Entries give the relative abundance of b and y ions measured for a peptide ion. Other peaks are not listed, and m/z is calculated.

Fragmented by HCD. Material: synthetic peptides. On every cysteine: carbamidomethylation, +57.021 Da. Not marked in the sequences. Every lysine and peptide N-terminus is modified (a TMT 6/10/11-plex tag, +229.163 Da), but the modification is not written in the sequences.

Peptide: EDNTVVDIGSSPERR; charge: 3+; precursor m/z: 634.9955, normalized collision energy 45
mass=166.114;height=28 "y2 2+"
mass=175.119;height=82 "y1"
mass=279.161;height=9 "y4 2+"
mass=322.677;height=7 "y5 2+"
mass=331.220;height=22 "y2"
mass=359.213;height=22 "b1"
mass=394.703;height=9 "y7 2+"
mass=451.246;height=28 "y8 2+"
mass=474.240;height=77 "b2"
mass=508.760;height=1 "y9 2+"
mass=588.283;height=85 "b3"
mass=689.330;height=100 "b4"
mass=715.373;height=5 "y13 2+"
mass=731.379;height=2 "y6"
mass=788.399;height=35 "y7"
mass=887.467;height=5 "b6"
mass=901.485;height=3 "y8"
mass=1002.494;height=17 "b7"
mass=1016.512;height=1 "y9"
mass=1115.580;height=1 "y10"

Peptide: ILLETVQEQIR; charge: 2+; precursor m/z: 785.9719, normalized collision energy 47
mass=175.119;height=71 "y1"
mass=288.203;height=14 "y2"
mass=343.254;height=100 "b1"
mass=416.262;height=26 "y3"
mass=456.338;height=72 "b2"
mass=545.304;height=7 "y4"
mass=569.422;height=38 "b3"
mass=673.363;height=7 "y5"
mass=698.465;height=51 "b4"
mass=772.431;height=6 "y6"
mass=799.513;height=32 "b5"
mass=873.479;height=18 "y7"
mass=898.581;height=6 "b6"
mass=1002.521;height=7 "y8"
mass=1026.640;height=4 "b7"
mass=1115.605;height=7 "y9"
mass=1228.690;height=9 "y10"

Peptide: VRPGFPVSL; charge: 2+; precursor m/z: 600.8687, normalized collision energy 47
mass=132.102;height=43 "y1"
mass=219.134;height=41 "y2"
mass=318.202;height=4 "y3"
mass=320.211;height=45 "b4 2+"
mass=329.239;height=47 "b1"
mass=393.745;height=36 "b5 2+"
mass=415.255;height=16 "y4"
mass=442.271;height=100 "b6 2+"
mass=485.340;height=22 "b2"
mass=491.805;height=9 "b7 2+"
mass=535.321;height=4 "b8 2+"
mass=582.393;height=5 "b3"
mass=639.414;height=21 "b4"
mass=786.482;height=33 "b5"
mass=883.535;height=5 "b6"

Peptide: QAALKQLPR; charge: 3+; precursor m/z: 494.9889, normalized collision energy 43
mass=175.119;height=51 "y1"
mass=272.172;height=40 "y2"
mass=358.229;height=41 "b1"
mass=385.256;height=9 "y3"
mass=429.266;height=39 "b2"
mass=435.790;height=3 "y5 2+"
mass=485.826;height=100 "b5 2+"
mass=492.332;height=4 "y6 2+"
mass=500.303;height=60 "b3"
mass=513.314;height=11 "y4"
mass=527.850;height=14 "y7 2+"
mass=549.855;height=75 "b6 2+"
mass=563.369;height=23 "y8 2+"
mass=606.397;height=11 "b7 2+"
mass=613.387;height=23 "b4"
mass=870.572;height=7 "y5"
mass=983.656;height=4 "y6"
mass=1054.693;height=6 "y7"
mass=1125.731;height=7 "y8"

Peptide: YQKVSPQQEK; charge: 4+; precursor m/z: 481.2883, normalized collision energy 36
mass=376.276;height=66 "y1"
mass=429.748;height=12 "y5 2+"
mass=439.779;height=77 "b3 2+"
mass=489.313;height=55 "b4 2+"
mass=505.318;height=48 "y2"
mass=521.292;height=7 "b2"
mass=532.829;height=100 "b5 2+"
mass=633.377;height=48 "y3"
mass=645.385;height=16 "b7 2+"
mass=761.435;height=7 "y4"
mass=858.488;height=10 "y5"

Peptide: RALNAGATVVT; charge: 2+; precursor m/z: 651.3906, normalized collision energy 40
mass=120.066;height=8 "y1"
mass=219.134;height=14 "y2"
mass=378.240;height=5 "b5 2+"
mass=386.271;height=6 "b1"
mass=406.751;height=40 "b6 2+"
mass=442.269;height=72 "b7 2+"
mass=492.793;height=100 "b8 2+"
mass=542.327;height=14 "b9 2+"
mass=570.393;height=2 "b3"
mass=591.861;height=2 "b10 2+"
mass=684.435;height=6 "b4"
mass=755.473;height=2 "b5"
mass=812.494;height=13 "b6"
mass=883.531;height=20 "b7"
mass=984.579;height=34 "b8"
mass=1083.647;height=8 "b9"

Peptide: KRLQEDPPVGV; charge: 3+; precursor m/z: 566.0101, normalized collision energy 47
mass=118.086;height=25 "y1"
mass=175.108;height=26 "y2"
mass=294.218;height=1 "b1 2+"
mass=371.229;height=3 "y4"
mass=372.268;height=6 "b2 2+"
mass=428.810;height=8 "b3 2+"
mass=468.282;height=5 "y5"
mass=492.840;height=8 "b4 2+"
mass=557.361;height=22 "b5 2+"
mass=587.428;height=2 "b1"
mass=614.874;height=100 "b6 2+"
mass=663.401;height=14 "b7 2+"
mass=711.927;height=1 "b8 2+"
mass=1113.714;height=1 "b5"
mass=1228.741;height=1 "b6"